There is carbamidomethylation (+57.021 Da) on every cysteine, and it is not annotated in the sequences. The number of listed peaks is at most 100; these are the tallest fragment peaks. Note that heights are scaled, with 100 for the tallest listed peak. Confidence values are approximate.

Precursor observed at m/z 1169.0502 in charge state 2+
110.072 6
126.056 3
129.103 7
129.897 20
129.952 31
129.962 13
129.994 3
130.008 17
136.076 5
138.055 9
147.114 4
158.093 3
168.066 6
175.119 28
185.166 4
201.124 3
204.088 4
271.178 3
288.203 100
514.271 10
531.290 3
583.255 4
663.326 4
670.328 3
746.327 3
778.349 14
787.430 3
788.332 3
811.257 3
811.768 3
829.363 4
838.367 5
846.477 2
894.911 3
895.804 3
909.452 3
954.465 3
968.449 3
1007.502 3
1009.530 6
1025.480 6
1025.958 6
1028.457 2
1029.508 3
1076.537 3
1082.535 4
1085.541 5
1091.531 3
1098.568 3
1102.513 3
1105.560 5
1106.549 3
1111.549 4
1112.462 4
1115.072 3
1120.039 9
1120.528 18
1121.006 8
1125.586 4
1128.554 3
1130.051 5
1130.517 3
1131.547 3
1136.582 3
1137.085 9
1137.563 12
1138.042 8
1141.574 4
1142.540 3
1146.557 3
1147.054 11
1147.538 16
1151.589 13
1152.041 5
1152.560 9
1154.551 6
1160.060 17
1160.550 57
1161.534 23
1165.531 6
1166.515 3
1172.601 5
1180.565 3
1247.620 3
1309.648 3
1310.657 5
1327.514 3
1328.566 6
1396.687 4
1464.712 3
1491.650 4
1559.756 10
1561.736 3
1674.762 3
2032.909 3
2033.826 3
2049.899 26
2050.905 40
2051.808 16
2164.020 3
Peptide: [Gln->pyro-Glu]-QGPGPSRDYSHYYTTIQDLR (confidence 0.99)
Elemental formula: C103H149N29O34
Precursor mass error: +1.6 ppm
Share of listed intensity explained: 47%
Cleavages seen: 10 of 19
Taxon: Homo sapiens
Neutral mass: 2336.086 Da
Marked peaks:
imm(H): 110.072
imm(Y): 136.076
y1-NH3: 158.093
y1: 175.119
y2-NH3: 271.178
y2: 288.203
y4-NH3: 514.271
y4: 531.290
b11 2+: 583.255
b7: 663.326
b13 2+: 746.327
b8: 778.349
b14-NH3 2+: 788.332
b15-H2O 2+: 838.367
y7: 846.477
b16-H2O 2+: 894.911
y8: 1009.530
b10: 1028.457
p-H2O 2+: 1160.060
p-NH3 2+: 1160.550
y9: 1172.601
y10: 1309.648
y10 13C: 1310.657
b12: 1328.566
y11: 1396.687
b13: 1491.650
y12: 1559.756
y13: 1674.762
b18: 2049.899
b18 13C: 2050.905

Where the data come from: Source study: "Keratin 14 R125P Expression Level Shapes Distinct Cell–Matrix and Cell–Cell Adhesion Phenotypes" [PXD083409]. The analysed material came from Homo sapiens. Sample details: material: integrin adhesion complexes from keratinocytes; time: 72 h culture; extract: DTBP-crosslinked integrin adhesion complex isolation, in-gel trypsin digestion. The protein sample was treated with trypsin for digestion. These spectra were measured on Q Exactive HF.